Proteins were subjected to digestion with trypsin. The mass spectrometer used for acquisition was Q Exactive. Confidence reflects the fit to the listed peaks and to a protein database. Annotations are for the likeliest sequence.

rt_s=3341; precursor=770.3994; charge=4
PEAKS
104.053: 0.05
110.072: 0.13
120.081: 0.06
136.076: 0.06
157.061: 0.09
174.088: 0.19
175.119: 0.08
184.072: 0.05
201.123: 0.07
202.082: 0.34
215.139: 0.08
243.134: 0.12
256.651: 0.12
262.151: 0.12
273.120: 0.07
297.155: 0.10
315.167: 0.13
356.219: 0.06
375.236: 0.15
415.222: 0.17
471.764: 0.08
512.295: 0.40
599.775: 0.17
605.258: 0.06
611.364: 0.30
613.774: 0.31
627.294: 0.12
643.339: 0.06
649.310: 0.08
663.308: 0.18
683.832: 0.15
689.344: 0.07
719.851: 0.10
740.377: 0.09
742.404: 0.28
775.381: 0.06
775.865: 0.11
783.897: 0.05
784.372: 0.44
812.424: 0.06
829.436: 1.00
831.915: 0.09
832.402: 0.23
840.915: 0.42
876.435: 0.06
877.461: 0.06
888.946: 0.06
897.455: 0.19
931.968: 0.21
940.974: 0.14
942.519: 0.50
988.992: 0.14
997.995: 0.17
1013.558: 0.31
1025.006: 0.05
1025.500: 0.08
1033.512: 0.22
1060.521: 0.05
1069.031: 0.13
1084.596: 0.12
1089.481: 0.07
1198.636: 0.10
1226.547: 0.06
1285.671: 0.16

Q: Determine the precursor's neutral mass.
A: Computed: 3077.568 Da. Method: (m/z − 1.00728) × 4.

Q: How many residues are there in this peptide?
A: It contains 28 residues.

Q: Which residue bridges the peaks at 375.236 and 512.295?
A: Observed 137.059, residue mass 137.059, matched to histidine (H).

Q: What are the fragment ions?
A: immonium M 104.053 | immonium H 110.072 | a2 174.088 | y1 175.119 | b2-H2O 184.072 | int SL 201.123 | b2 202.082 | int LE-CO 215.139 | int LE 243.134 | y4^2 256.651 | y2 262.151 | int SNA 273.120 | b3-H2O 297.155 | b3 315.167 | int LEL 356.219 | y3 375.236 | y7^2 415.222 | y8^2 471.764 | y4 512.295 | b11-NH3^2 605.258 | y5 611.364 | b11^2 613.774 | y12^2 643.339 | b12^2 663.308 | b19^3 689.344 | b13^2 719.851 | y6 742.404 | b14-NH3^2 775.865 | b14^2 784.372 | y7 829.436 | b15-H2O^2 831.915 | b15-NH3^2 832.402 | b15^2 840.915 | b16-NH3^2 888.946 | b16^2 897.455 | b17-H2O^2 931.968 | b17^2 940.974 | y8 942.519 | b18-H2O^2 988.992 | b18^2 997.995 | y9 1013.558 | b19-NH3^2 1025.006 | b19-NH3^2 iso1 1025.500 | b19^2 1033.512 | b20-NH3^2 1060.521 | b20^2 1069.031 | y10 1084.596 | b10 1089.481 | y11 1198.636 | b11 1226.547 | y12 1285.671

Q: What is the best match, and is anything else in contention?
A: NSLDSVSDRDHVLELLSNAAISMVHLSR, 99%

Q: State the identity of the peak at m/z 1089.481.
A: At m/z 1089.481: b10, corresponding to the first 10 residues (NSLDSVSDRD), charge 1+.

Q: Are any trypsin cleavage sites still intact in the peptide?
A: The peptide has 1, after R9.

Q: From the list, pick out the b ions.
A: b2, b3, b10, b11, b12, b13, b14, b15, b16, b17, b18, b19 and b20.

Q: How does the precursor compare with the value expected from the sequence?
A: Taking 770.3964 as the calculated m/z, the error equals +3.9 ppm.